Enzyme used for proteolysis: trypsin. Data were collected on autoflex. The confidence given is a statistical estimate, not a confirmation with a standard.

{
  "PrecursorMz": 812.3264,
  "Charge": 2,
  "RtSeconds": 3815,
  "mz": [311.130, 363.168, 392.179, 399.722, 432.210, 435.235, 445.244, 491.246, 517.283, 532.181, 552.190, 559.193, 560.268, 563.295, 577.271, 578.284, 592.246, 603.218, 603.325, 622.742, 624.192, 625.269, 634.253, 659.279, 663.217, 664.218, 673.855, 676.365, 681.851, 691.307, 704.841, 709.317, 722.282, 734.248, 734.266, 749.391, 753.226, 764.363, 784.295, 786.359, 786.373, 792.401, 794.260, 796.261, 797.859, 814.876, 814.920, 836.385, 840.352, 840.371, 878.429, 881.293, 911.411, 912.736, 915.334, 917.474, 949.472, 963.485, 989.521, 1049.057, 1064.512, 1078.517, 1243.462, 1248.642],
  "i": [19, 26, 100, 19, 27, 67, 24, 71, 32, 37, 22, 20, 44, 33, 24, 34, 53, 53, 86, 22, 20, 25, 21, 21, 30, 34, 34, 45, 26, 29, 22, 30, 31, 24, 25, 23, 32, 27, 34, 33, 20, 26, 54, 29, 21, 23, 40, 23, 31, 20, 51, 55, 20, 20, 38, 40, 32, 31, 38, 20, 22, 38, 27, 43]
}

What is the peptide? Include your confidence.
LDYVSMMC(+57.02)NEQAY
Posterior probability: 99%

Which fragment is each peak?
[(784.30, "y6"), (915.33, "y7"), (392.18, "b3"), (491.25, "b4"), (578.28, "b5"), (709.32, "b6"), (840.37, "b7"), (1243.46, "b10"), (363.17, "y3-18"), (560.27, "b5-18"), (691.31, "b6-18"), (532.18, "int. C(+57.02)NEQ")]

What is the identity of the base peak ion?
m/z 392.179 corresponds to b3, i.e. the first 3 residues (LDY), charge 1+.

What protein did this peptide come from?
NADH dehydrogenase [ubiquinone] iron-sulfur protein 2, mitochondrial (NDUFS2, O75306), residues 139 to 151.